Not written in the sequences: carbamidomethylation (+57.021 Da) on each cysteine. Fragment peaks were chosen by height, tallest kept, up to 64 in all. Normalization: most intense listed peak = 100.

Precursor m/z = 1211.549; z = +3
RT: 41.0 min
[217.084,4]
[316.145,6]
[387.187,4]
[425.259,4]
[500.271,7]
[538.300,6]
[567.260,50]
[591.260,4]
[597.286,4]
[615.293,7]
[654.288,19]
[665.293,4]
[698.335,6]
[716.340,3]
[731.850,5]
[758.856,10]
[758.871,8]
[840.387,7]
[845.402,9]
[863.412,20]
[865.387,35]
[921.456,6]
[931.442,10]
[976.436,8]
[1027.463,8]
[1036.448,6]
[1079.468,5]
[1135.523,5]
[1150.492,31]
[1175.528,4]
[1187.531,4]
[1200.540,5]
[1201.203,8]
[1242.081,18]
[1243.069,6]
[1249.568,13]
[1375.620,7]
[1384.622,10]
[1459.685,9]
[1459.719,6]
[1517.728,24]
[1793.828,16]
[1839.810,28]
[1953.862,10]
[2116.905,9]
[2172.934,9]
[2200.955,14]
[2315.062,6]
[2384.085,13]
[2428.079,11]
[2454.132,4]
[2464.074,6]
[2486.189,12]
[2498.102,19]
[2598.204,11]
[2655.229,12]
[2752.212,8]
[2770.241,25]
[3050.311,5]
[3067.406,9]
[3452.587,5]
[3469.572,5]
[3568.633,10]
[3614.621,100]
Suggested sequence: VTDAIDTFGGGTANLM[Oxidation]NVCYGPLVNGNPNSPYCK
P(correct): 0.99
PTMs: oxidation on M16 | Monoisotopic mass: 3631.6382 Da | Bond coverage: 17 of 33 | Protein's organism: Caulobacter vibrioides | Measured neutral mass: 3631.625 Da | Order not shown by the fragments: V1-D3, G9-T12, A13-V18, P22-L23, G26-N27, P28-N29, P31-K34
Peak labels: 567.260 -> y4+; 654.288 -> y5+ +S; 865.387 -> y7+ +PN; 1036.448 -> y9+ +GN; 1150.492 -> y10+ +N; 1249.568 -> y11+ +V; 1459.685 -> y13+ +PL; 758.871 -> y14++ +G; 840.387 -> y15++ +Y; 1839.810 -> y16+ +C; 2498.102 -> y22+; 2770.241 -> y26+; 316.145 -> b3+ +VTD; 387.187 -> b4+ +A; 500.271 -> b5+ +I; 615.293 -> b6+ +D; 716.340 -> b7+ +T; 863.412 -> b8+ +F; 1135.523 -> b12+; 1793.828 -> b18+; 1953.862 -> b19+ +C; 2116.905 -> b20+ +Y; 2384.085 -> b23+ +GPL; 2752.212 -> y26-H2O+; 3469.572 -> y33-CH4SO+; 597.286 -> b6-H2O+; 698.335 -> b7-H2O+; 845.402 -> b8-H2O+; 217.084 -> int. TD

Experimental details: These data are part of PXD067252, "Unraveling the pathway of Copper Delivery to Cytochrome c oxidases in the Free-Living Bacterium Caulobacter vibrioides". Material from Caulobacter vibrioides NA1000 was analysed. Sample details: strain: NA1000; material: whole cells. The peptides come from proteins digested with trypsin. The instrument was timsTOF Pro.